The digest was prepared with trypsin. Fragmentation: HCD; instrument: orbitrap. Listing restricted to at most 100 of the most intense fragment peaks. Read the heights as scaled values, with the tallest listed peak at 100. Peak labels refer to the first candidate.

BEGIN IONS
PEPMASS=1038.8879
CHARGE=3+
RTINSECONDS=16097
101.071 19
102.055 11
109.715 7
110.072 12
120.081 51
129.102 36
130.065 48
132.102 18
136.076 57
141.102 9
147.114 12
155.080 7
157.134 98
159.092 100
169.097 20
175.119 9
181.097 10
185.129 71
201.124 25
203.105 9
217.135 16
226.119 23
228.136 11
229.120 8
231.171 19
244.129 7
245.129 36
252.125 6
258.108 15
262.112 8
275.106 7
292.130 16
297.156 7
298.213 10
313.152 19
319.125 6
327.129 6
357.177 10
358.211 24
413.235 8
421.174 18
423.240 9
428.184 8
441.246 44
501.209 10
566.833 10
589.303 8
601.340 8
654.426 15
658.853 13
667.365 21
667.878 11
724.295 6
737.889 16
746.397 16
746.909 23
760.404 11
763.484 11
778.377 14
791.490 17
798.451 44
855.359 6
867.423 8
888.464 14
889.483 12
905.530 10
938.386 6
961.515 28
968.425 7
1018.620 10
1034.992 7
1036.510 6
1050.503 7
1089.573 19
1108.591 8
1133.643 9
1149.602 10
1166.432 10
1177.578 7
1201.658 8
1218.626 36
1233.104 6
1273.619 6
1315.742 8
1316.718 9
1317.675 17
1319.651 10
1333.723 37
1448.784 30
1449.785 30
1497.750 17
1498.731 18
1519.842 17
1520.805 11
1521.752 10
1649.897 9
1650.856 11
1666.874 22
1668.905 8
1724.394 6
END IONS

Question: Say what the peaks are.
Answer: {"imm. W": 159.092, "a2": 157.134, "b2": 185.129, "imm. Y": 136.076, "imm. F": 120.081, "int PAGSK": 441.246, "b12": 1333.723, "y13 M+1": 1449.785, "y13": 1448.784, "int PFI": 358.211, "int PAG": 226.119, "b14": 1666.874, "b12 2+": 667.365, "imm. Q": 101.071, "int PAGS": 313.152, "y2": 231.171, "y1": 132.102, "int YQE": 421.174, "b6": 654.426, "int PFIYQE": 778.377, "b12-NH3 2+": 658.853, "imm. H": 110.072, "b13 2+": 760.404, "imm. E": 102.055, "b10 2+": 566.833, "b3": 298.213, "b8": 905.530, "int QEV": 357.177, "b4": 413.235, "b11-H2O 2+": 601.340, "b11-H2O": 1201.658}

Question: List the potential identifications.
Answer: AILDKLHNLNSNWFPAGSKPFIYQEVI [0.99]